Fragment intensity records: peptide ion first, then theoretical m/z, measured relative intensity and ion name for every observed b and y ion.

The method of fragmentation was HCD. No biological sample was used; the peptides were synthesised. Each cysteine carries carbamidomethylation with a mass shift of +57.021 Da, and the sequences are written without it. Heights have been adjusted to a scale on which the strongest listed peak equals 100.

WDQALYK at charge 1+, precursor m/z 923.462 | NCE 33
147.113 17 y1
302.114 30 b2
310.176 50 y2
423.260 38 y3
430.172 83 b3
494.297 37 y4
501.209 100 b4
614.293 34 b5
622.356 35 y5
737.383 15 y6
777.357 9 b6

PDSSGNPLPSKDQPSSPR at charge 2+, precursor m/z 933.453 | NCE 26
272.172 9 y2
300.119 3 b3
359.204 3 y3
543.289 20 y5
558.215 33 b6
654.849 10 y12++
655.268 3 b7
671.347 71 y6
711.870 7 y13++
740.381 14 y14++
768.352 41 b8
783.897 6 y15++
786.374 10 y7
827.413 100 y16++
884.927 6 y17++
914.469 4 y8
1001.501 4 y9
1080.532 6 b11
1098.554 77 y10
1195.559 42 b12
1211.638 4 y11
1308.691 36 y12
1323.618 9 b13

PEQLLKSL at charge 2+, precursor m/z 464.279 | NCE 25
132.102 15 y1
219.134 89 y2
227.103 100 b2
347.229 41 y3
355.161 55 b3
398.732 67 b7++
460.313 33 y4
468.245 60 b4
573.397 30 y5
581.329 64 b5
701.456 71 y6
709.424 46 b6
796.456 11 b7
830.498 51 y7

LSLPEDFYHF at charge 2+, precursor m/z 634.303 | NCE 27
201.123 15 b2
303.145 10 y2
314.207 1 b3
466.208 4 y3
477.703 66 y7++
534.245 19 y8++
613.277 3 y4
728.304 7 y5
857.346 7 y6
954.399 100 y7
1067.483 8 y8
1154.515 9 y9

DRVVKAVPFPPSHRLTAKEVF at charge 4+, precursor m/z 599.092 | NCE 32
166.086 16 y1
265.155 4 y2
272.135 2 b2
335.206 10 b6++
384.740 20 b7++
433.266 4 b8++
461.258 22 y12+++
470.272 10 b4
506.801 5 b9++
522.292 2 y4
542.631 8 y14+++
550.814 5 y9++
594.330 2 y10++
598.367 16 b5
599.333 17 y16+++
642.857 14 y11++
669.404 14 b6
691.383 100 y12++
694.377 1 y6
710.404 4 b19+++
743.427 1 b20+++
764.917 8 y13++
768.473 26 b7
813.444 19 y14++
1012.594 2 b9
1284.706 2 y11

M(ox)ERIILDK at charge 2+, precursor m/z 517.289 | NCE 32
147.113 100 y1
262.140 100 y2
273.639 3 b4++
330.181 10 b5++
375.224 39 y3
433.186 10 b3
443.771 6 y7++
488.308 10 y4
546.270 32 b4
659.354 87 b5
757.493 6 y6
772.439 74 b6
886.536 6 y7
887.466 94 b7

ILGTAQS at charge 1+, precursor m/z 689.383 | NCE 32
227.175 93 b2
234.108 100 y2
284.197 47 b3
305.146 36 y3
385.245 43 b4
406.193 10 y4
456.282 37 b5
463.215 29 y5
576.299 22 y6
584.340 31 b6

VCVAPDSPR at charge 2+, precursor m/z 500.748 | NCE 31
175.119 2 y1
260.106 77 b2
272.172 3 y2
286.145 7 y5++
321.664 2 y6++
359.175 10 b3
359.204 22 y3
430.212 4 b4
451.213 5 y8++
474.231 3 y4
571.283 78 y5
642.321 80 y6
741.389 100 y7
901.420 11 y8

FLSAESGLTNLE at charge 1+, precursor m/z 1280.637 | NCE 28
148.060 2 y1
261.160 9 b2
348.192 10 b3
375.187 9 y3
419.229 7 b4
476.235 24 y4
548.271 25 b5
589.319 16 y5
635.304 18 b6
692.325 55 b7
733.373 40 y7
805.409 69 b8
862.415 17 y8
906.457 48 b9
933.452 11 y9
1020.500 53 b10
1133.584 100 b11

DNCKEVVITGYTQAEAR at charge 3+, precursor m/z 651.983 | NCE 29
175.119 23 y1
246.156 19 y2
338.175 7 y6++
373.661 7 b6++
375.199 12 y3
390.108 6 b3
423.195 10 b7++
446.236 36 y4
498.741 12 y9++
530.261 9 b9++
555.283 8 y10++
574.294 50 y5
640.303 13 b11++
647.245 13 b5
675.342 90 y6
746.314 52 b6
790.375 25 b14++
838.405 51 y7
845.382 81 b7
895.427 100 y8
958.466 26 b8
996.474 79 y9
1109.559 12 y10
1116.535 14 b10

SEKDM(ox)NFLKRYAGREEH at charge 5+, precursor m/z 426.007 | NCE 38
156.077 100 y1
217.082 8 b2
285.119 8 y2
339.834 5 y8+++
349.664 5 y6++
382.532 14 y9+++
420.227 28 y10+++
431.196 6 y7++
460.204 13 b4
469.249 18 y11+++
507.264 5 y12+++
509.247 11 y8++
556.275 5 y13+++
570.263 4 y4
573.294 48 y9++
627.284 16 y5
629.836 47 y10++
698.322 13 y6
703.370 27 y11++
760.392 19 y12++
861.385 15 y7